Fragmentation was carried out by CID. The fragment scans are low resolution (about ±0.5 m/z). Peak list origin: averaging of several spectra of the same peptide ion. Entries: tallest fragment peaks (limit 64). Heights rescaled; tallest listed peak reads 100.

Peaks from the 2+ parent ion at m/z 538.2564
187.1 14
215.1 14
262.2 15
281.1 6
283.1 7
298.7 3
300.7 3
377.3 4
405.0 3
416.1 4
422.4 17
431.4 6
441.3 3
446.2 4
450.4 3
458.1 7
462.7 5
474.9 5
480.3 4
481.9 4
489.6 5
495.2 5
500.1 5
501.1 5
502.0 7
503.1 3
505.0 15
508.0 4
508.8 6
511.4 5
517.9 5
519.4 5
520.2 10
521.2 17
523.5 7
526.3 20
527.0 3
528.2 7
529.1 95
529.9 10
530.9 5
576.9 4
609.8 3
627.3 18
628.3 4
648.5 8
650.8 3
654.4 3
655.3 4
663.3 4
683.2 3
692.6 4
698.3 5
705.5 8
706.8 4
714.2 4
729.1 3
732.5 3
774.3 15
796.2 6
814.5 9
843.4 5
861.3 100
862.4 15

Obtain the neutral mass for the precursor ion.
M = (m/z − 1.00728) × 2 = 1074.498 Da.

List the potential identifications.
TLSFSYDSR 98%

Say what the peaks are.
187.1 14 a2
215.1 14 b2
262.2 15 y2
281.1 6 unassigned
283.1 7 unassigned
298.7 3 unassigned
300.7 3 unassigned
377.3 4 y3
405.0 3 unassigned
416.1 4 unassigned
422.4 17 y7-H2O++
431.4 6 unassigned
441.3 3 unassigned
446.2 4 unassigned
450.4 3 unassigned
458.1 7 unassigned
462.7 5 unassigned
474.9 5 unassigned
480.3 4 unassigned
481.9 4 unassigned
489.6 5 unassigned
495.2 5 unassigned
500.1 5 unassigned
501.1 5 unassigned
502.0 7 unassigned
503.1 3 unassigned
505.0 15 unassigned
508.0 4 unassigned
508.8 6 unassigned
511.4 5 unassigned
517.9 5 unassigned
519.4 5 unassigned
520.2 10 unassigned
521.2 17 unassigned
523.5 7 unassigned
526.3 20 unassigned
527.0 3 unassigned
528.2 7 unassigned
529.1 95 parent-H2O++
529.9 10 unassigned
530.9 5 unassigned
576.9 4 unassigned
609.8 3 unassigned
627.3 18 y5
628.3 4 y5 isotope
648.5 8 unassigned
650.8 3 unassigned
654.4 3 unassigned
655.3 4 unassigned
663.3 4 unassigned
683.2 3 unassigned
692.6 4 unassigned
698.3 5 unassigned
705.5 8 unassigned
706.8 4 unassigned
714.2 4 unassigned
729.1 3 unassigned
732.5 3 unassigned
774.3 15 y6
796.2 6 unassigned
814.5 9 b7
843.4 5 y7-H2O
861.3 100 y7
862.4 15 y7 isotope

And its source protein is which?
THO complex subunit Tho3 (THO3, Q9USL1), residues 241 to 249.